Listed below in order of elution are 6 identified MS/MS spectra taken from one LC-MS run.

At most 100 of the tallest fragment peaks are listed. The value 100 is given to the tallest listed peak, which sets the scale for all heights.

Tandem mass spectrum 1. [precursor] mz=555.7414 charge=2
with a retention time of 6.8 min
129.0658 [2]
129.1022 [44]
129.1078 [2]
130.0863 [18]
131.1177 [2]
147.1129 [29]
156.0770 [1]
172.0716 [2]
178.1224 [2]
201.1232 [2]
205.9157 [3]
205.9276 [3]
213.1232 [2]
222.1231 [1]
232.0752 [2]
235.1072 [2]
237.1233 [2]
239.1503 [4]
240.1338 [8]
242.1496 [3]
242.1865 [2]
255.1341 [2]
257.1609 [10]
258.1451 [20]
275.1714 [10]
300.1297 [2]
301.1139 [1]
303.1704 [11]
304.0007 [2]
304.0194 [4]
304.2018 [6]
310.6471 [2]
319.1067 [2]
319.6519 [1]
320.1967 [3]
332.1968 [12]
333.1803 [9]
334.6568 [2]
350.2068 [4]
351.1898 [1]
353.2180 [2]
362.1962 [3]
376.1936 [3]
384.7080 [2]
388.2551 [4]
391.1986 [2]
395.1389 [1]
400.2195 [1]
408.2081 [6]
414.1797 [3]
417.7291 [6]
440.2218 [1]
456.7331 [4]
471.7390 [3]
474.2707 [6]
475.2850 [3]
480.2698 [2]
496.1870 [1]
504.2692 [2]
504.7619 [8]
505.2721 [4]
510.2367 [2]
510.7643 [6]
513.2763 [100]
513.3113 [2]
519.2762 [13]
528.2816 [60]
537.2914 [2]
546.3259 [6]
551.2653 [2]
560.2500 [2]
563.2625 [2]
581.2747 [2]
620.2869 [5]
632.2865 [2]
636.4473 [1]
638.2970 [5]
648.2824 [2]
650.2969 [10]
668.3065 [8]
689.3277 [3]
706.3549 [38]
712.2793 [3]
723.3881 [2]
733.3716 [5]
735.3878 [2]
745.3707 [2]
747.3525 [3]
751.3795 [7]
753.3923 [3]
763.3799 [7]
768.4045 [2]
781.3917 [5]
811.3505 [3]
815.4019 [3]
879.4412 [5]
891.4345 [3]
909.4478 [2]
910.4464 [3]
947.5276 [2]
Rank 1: NGQVEM(+15.99)SSDK (probable)
Backbone bonds with an ion: 4 of 9
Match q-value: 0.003
Taxon: Homo sapiens
Observed mass: 1109.468 Da
Annotated peaks: y1-H2O = 129.1022, y1-NH3 = 130.0863, y1 = 147.1129, b2 = 172.0716, b3 = 300.1297, y6-CH4SO = 648.2824, y6 = 712.2793, y7-CH4SO = 747.3525, y7 = 811.3505

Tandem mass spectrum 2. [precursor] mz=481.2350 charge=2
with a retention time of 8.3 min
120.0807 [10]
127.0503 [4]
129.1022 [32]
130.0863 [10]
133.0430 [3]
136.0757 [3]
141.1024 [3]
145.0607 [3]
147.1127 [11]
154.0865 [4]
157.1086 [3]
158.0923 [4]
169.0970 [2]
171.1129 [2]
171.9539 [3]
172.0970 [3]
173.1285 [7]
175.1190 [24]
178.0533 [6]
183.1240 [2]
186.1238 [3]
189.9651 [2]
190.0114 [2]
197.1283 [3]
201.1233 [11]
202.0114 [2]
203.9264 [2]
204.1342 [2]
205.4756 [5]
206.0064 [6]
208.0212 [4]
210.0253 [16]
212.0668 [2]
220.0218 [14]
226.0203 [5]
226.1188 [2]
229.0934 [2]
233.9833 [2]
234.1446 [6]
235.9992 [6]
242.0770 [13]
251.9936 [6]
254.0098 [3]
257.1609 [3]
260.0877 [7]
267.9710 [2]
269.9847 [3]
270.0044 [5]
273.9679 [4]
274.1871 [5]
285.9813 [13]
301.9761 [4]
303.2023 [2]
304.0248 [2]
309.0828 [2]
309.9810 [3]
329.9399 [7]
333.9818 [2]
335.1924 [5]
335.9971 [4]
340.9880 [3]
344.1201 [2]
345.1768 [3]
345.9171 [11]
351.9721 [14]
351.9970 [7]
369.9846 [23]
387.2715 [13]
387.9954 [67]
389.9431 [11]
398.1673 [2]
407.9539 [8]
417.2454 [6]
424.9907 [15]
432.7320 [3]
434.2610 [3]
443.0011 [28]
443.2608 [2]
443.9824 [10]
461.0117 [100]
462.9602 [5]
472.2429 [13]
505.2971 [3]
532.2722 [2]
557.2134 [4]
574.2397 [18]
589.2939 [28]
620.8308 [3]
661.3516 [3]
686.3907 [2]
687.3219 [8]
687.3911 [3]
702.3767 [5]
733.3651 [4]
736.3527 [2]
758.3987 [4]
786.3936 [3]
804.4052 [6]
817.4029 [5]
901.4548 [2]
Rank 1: GSDIGDNGVK (probable)
Backbone bonds with an ion: 7 of 9
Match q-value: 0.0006
Taxon: Homo sapiens
Observed mass: 960.455 Da
Annotated peaks: b2-H2O = 127.0503, y1-H2O = 129.1022, y1-NH3 = 130.0863, b2 = 145.0607, y1 = 147.1127, b3-H2O = 242.0770, b3 = 260.0877, y3 = 303.2023, y4 = 417.2454, y5 = 532.2722, y6 = 589.2939, y7 = 702.3767, y8 = 817.4029

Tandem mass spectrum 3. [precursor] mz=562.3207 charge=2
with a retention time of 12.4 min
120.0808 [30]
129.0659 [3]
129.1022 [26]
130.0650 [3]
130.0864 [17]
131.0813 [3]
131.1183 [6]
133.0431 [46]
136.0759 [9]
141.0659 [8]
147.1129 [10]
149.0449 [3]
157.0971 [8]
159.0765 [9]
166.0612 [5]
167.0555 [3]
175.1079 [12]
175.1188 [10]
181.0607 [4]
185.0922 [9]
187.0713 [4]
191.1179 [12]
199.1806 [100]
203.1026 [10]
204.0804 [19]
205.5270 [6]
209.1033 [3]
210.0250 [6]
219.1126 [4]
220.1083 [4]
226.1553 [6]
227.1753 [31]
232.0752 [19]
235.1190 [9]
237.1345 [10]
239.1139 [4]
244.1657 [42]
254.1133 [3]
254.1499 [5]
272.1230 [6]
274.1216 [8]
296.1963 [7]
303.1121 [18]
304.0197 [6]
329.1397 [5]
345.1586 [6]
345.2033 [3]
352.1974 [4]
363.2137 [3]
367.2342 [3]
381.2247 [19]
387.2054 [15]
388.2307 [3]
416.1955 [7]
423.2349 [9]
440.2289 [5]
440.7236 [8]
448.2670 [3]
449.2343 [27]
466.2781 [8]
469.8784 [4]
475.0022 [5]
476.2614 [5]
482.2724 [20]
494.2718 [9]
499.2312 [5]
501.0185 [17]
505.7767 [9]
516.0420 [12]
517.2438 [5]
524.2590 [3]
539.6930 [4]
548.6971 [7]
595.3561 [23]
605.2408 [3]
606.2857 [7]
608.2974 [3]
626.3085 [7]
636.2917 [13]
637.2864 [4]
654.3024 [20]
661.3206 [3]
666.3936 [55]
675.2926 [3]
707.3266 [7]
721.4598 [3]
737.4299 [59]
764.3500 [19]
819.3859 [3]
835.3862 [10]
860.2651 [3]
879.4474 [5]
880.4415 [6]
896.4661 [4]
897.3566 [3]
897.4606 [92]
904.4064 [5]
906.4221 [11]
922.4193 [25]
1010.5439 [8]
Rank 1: LLC(+57.02)AALTHPK (secure)
Backbone bonds with an ion: 9 of 9
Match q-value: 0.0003
Taxon: Homo sapiens
Observed mass: 1122.627 Da
Annotated peaks: y1-H2O = 129.1022, y1-NH3 = 130.0864, Imm-C(cam) = 133.0431, y1 = 147.1129, a2 = 199.1806, int(C(+57.02)A-CO) = 204.0804, y2-H2O = 226.1553, b2 = 227.1753, int(C(+57.02)A) = 232.0752, int(HP) = 235.1190, int(TH) = 239.1139, y2 = 244.1657, int(LC(+57.02)) = 274.1216, int(C(+57.02)AA) = 303.1121, int(LC(+57.02)A) = 345.1586, int(LTH) = 352.1974, y3-H2O = 363.2137, y3 = 381.2247, b3 = 387.2054, int(LC(+57.02)AA) = 416.1955, int(ALTH) = 423.2349, b4-H2O = 440.2289, y8-NH3 2+ = 440.7236, y8 2+ = 449.2343, y4 = 482.2724, y9 2+ = 505.7767, y5 = 595.3561, y6 = 666.3936, y7 = 737.4299, y8-H2O = 879.4474, y8-NH3 = 880.4415, y8 = 897.4606, y9 = 1010.5439

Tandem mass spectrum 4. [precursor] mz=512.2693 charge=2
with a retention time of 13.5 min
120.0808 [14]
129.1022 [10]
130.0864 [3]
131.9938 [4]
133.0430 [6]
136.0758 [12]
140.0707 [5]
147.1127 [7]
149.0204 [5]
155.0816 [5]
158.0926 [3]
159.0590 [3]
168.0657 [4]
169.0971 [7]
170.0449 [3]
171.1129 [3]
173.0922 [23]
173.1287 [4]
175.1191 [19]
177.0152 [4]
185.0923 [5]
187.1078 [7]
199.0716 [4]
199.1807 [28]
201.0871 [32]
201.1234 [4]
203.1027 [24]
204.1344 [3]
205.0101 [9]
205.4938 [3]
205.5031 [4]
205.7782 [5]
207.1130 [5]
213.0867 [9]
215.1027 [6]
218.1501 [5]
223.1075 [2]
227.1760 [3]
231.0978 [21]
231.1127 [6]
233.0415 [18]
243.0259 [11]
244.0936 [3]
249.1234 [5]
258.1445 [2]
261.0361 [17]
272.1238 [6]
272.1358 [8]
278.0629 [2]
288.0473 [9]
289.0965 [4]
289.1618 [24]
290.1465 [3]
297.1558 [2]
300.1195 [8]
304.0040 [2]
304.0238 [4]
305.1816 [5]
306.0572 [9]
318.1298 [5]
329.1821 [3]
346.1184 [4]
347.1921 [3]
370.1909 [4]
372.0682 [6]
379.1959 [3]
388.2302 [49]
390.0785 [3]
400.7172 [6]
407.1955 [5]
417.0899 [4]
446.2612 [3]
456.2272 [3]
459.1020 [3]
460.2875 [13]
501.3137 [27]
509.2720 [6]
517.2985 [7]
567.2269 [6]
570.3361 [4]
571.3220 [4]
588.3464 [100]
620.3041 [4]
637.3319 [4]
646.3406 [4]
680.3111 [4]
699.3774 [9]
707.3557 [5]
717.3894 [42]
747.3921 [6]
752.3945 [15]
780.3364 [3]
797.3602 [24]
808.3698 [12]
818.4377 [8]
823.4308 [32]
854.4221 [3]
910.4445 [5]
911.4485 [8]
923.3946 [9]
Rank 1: IIC(+57.02)QGFTGK (probable)
Backbone bonds with an ion: 7 of 8
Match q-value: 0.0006
Taxon: Homo sapiens
Observed mass: 1022.524 Da
Annotated peaks: Imm-F = 120.0808, y1-H2O = 129.1022, y1-NH3 = 130.0864, Imm-C(cam) = 133.0430, y1 = 147.1127, y2-NH3 = 187.1078, a2 = 199.1807, y2 = 204.1344, b2 = 227.1760, y3 = 305.1816, y5 = 509.2720, y6-NH3 = 620.3041, y6 = 637.3319, y7-NH3 = 780.3364, y7 = 797.3602, y8 = 910.4445
Looks chimeric with: VDGALC(+57.02)MEK, 2+, precursor 511.74. Ions: b2 = 215.1027, b3 = 272.1238, y3 = 407.1955, y4 = 567.2269, y5 = 680.3111, y7 = 808.3698, y8 = 923.3946

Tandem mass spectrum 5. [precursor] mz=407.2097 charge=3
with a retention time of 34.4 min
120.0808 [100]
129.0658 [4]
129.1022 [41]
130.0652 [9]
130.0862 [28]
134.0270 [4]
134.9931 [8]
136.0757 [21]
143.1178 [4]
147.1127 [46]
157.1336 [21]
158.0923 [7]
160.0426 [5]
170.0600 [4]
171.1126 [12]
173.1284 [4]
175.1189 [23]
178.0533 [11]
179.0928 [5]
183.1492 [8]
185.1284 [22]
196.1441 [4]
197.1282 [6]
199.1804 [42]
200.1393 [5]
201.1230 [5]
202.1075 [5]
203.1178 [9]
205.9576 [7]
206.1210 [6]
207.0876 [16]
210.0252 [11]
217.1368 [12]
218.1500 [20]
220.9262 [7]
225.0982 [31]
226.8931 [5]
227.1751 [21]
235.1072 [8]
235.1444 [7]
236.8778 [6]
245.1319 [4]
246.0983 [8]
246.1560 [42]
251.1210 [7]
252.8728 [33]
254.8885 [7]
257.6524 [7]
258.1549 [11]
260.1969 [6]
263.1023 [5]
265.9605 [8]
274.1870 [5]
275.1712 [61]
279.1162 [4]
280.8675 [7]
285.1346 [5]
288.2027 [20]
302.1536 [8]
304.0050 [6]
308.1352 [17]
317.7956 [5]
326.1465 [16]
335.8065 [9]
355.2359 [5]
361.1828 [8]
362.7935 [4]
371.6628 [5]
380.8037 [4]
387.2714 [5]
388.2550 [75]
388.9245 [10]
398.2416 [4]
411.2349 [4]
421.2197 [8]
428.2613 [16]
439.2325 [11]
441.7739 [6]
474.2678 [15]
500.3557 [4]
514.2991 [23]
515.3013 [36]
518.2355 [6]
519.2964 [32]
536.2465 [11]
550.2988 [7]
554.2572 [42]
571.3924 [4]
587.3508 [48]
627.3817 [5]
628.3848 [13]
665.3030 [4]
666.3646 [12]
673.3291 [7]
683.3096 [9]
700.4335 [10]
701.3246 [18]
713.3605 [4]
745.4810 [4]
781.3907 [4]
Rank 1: HSTLDFMLGAK (secure)
Backbone bonds with an ion: 9 of 10
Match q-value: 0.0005
Taxon: Homo sapiens
Observed mass: 1218.607 Da
Annotated peaks: Imm-F = 120.0808, int(GA) = 129.0658, y1-H2O = 129.1022, y1-NH3 = 130.0862, int(LG-CO) = 143.1178, y1 = 147.1127, int(LG) = 171.1126, y2-H2O = 200.1393, y2-NH3 = 201.1230, b2-H2O = 207.0876, int(ML-CO) = 217.1368, y2 = 218.1500, b2 = 225.0982, int(DF-CO) = 235.1072, int(ML) = 245.1319, int(FM-CO) = 251.1210, int(DF) = 263.1023, y3 = 275.1712, int(FM) = 279.1162, int(MLG) = 302.1536, b3-H2O = 308.1352, b3 = 326.1465, y4 = 388.2550, a4 = 411.2349, b4-H2O = 421.2197, b4 = 439.2325, y5 = 519.2964, b5-H2O = 536.2465, b5 = 554.2572, y6 = 666.3646, a6 = 673.3291, b6-H2O = 683.3096, b6 = 701.3246, y7 = 781.3907

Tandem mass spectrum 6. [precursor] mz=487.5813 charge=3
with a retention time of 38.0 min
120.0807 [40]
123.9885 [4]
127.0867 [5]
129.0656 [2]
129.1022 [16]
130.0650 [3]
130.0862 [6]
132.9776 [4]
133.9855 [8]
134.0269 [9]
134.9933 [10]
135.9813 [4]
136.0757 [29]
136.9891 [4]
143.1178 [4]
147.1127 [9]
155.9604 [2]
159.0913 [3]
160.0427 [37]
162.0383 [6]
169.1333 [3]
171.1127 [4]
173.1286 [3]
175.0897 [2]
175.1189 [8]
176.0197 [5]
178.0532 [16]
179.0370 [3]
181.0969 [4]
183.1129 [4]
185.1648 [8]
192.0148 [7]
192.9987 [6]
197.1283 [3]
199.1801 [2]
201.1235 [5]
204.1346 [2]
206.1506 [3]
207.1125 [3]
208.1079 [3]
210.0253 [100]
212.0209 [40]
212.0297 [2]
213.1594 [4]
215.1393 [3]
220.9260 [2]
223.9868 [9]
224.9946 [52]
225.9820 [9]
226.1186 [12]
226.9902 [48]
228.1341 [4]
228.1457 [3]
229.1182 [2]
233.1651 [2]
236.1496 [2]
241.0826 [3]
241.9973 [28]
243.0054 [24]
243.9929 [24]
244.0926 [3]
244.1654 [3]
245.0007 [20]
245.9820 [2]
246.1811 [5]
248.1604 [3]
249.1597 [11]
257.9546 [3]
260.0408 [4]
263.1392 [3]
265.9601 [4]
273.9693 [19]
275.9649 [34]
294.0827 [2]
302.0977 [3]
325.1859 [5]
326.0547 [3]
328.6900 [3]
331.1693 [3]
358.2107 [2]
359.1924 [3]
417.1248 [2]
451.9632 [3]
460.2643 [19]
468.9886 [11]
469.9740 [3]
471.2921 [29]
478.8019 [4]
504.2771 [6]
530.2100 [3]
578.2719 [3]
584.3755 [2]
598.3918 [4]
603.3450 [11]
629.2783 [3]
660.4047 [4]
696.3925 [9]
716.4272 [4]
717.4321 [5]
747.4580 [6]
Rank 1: VNEEEEFIPQVK (probable)
Backbone bonds with an ion: 4 of 11
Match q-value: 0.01
Taxon: Homo sapiens
Observed mass: 1459.722 Da
Annotated peaks: Imm-F = 120.0807, y1-H2O = 129.1022, y1-NH3 = 130.0862, y1 = 147.1127, y4 2+ = 236.1496, y2 = 246.1811, y4 = 471.2921, y5 = 584.3755

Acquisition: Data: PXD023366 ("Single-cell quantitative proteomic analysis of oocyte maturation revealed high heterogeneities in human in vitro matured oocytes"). The sample is from Homo sapiens. The sample: material: oocyte (single cell); time: metaphase II; treatment: in vivo maturation. Cleaved with trypsin. Tandem mass spectra were obtained on Q Exactive HF by means of HCD fragmentation.